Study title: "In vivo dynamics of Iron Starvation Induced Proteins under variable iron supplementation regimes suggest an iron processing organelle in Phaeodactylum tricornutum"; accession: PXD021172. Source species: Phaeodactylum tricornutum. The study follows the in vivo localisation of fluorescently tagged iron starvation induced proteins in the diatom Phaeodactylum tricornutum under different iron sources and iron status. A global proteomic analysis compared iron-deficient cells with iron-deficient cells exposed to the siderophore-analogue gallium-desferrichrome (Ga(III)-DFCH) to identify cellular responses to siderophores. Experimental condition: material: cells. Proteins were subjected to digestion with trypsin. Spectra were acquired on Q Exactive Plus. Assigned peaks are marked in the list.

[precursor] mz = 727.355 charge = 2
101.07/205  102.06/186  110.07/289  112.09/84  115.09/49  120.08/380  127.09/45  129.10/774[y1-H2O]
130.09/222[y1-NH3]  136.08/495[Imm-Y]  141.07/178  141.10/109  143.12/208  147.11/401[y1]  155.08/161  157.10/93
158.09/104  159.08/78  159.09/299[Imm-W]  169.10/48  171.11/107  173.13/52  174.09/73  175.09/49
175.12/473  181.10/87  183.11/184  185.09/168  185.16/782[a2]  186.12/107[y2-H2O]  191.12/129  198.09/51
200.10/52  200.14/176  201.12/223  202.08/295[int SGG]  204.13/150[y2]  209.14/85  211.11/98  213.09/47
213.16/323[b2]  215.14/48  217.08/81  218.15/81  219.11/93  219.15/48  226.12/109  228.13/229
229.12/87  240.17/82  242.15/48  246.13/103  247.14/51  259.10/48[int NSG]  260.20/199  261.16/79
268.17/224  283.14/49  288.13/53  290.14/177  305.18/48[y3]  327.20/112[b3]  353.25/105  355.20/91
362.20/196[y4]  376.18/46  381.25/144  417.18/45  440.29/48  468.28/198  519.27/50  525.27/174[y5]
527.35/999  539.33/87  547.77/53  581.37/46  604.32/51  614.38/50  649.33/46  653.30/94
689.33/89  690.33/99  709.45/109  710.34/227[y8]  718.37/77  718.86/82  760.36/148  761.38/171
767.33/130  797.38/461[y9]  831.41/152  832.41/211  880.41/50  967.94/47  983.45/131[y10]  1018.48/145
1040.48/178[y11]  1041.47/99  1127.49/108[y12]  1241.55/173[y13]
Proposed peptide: LVNSGWSGGAYGTGK
Confidence in the match: 99%
Next best: none close
Molecular formula: C64H96N18O21
Theoretical neutral mass: 1452.6997 Da
Share of listed intensity explained: 37%
Protein: phosphoenolpyruvate carboxykinase (ATP) (ptpepck, F1SXA3)
Protein positions: 507-521
Observed mass: 1452.695 Da
Cleavage: one end was not made by the enzyme